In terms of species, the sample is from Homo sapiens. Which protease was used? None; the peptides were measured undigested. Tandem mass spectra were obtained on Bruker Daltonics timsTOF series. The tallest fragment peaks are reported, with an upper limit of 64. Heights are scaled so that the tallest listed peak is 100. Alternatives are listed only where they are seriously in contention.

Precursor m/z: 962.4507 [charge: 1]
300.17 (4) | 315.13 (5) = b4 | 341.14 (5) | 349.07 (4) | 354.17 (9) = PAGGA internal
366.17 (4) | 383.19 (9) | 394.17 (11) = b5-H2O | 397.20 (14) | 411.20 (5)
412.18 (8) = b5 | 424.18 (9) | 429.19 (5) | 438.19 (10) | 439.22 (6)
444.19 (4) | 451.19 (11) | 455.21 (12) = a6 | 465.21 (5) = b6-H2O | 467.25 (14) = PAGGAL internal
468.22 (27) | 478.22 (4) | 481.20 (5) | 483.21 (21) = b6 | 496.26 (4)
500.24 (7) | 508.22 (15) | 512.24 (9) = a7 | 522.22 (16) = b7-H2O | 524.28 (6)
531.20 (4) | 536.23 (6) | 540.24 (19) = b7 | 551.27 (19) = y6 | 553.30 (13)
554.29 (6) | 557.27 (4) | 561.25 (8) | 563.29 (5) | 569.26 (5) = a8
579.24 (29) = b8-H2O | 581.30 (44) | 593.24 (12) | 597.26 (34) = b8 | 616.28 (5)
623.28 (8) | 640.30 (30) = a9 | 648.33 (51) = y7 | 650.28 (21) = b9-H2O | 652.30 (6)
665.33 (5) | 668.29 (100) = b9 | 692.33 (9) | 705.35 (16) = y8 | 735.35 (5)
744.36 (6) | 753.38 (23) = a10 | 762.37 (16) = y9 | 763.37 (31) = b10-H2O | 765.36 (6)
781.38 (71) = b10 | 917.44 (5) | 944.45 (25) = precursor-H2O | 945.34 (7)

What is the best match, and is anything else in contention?
1) AEGGPAGGALY (99%)

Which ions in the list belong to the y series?
y6, y7, y8 and y9.